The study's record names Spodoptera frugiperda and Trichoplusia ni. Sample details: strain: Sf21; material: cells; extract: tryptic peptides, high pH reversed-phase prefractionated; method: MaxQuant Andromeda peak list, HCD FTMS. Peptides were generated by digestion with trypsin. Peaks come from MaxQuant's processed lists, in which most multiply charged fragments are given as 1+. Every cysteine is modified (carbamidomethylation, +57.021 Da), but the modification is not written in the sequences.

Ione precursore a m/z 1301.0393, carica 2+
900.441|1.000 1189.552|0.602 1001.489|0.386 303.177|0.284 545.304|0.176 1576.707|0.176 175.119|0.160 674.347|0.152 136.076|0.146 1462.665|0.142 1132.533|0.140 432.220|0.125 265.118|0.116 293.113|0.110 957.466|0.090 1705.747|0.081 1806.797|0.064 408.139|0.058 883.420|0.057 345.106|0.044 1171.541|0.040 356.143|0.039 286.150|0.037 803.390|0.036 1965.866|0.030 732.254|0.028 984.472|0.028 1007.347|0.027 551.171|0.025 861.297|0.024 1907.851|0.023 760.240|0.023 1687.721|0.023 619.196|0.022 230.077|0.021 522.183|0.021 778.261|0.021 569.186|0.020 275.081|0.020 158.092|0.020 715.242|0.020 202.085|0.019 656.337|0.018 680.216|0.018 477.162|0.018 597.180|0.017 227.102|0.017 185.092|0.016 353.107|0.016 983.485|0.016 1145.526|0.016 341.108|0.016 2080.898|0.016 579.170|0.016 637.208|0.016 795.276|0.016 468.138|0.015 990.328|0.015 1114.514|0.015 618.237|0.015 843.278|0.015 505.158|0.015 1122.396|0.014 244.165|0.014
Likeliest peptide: YEDNN(+0.98)GTTENCLGMTPEELEQR (98%)
Mods: deamidation on N5
Cleavages seen: 19 of 21
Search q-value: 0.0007
Precursor neutral mass: 2600.064 Da
Marked peaks: 175.119: y_1 | 303.177: y_2 | 432.220: y_3 | 545.304: y_4 | 674.347: y_5 | 803.390: y_6 | 900.441: y_7 | 1001.489: y_8 | 1132.533: y_9 | 1189.552: y_10 | 1462.665: y_12 | 1576.707: y_13 | 1705.747: y_14 | 1806.797: y_15 | 1907.851: y_16 | 293.113: b_2 | 408.139: b_3 | 522.183: b_4 | 637.208: b_5 | 795.276: b_7 | 158.092: y_1-NH3 | 286.150: y_2-NH3 | 656.337: y_5-H2O | 883.420: y_7-NH3 | 983.485: y_8-H2O | 1114.514: y_9-H2O | 1171.541: y_10-H2O | 505.158: b_4-NH3 | 619.196: b_5-H2O | 265.118: a_2 | 227.102: int PE | 230.077: int DN | 275.081: int NC | 345.106: int DNN(+0.98) | 356.143: int PEE | 136.076: Y immonium